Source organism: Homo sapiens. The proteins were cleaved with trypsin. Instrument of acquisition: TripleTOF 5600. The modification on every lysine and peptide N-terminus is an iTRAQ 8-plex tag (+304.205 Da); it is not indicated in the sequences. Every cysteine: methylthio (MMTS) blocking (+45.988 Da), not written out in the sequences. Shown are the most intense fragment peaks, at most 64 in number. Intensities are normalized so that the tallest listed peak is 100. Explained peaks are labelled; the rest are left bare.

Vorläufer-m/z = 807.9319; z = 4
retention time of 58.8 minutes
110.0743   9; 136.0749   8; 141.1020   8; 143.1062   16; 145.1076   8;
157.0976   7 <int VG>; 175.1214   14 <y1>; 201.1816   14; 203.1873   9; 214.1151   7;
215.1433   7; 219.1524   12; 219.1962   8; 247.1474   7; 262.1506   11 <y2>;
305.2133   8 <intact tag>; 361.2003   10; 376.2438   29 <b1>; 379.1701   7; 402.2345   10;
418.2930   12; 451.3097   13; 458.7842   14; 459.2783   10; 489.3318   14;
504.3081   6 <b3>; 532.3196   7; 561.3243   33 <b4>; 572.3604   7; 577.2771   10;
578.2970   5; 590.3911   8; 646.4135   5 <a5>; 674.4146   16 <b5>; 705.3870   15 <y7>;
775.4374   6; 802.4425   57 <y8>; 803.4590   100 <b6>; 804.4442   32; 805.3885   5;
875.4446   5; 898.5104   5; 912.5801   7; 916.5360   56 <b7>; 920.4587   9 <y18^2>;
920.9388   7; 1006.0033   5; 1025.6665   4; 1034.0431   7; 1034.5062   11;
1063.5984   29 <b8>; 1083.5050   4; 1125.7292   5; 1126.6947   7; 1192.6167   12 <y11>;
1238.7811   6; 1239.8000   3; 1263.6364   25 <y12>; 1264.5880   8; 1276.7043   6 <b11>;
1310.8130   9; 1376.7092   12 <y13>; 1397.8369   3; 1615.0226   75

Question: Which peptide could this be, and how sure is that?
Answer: AAGGIELFVGGIGPDGHIAFNEPGSSLVSR, near certain

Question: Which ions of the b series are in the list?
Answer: b1, b3, b4, b5, b6, b7, b8 and b11.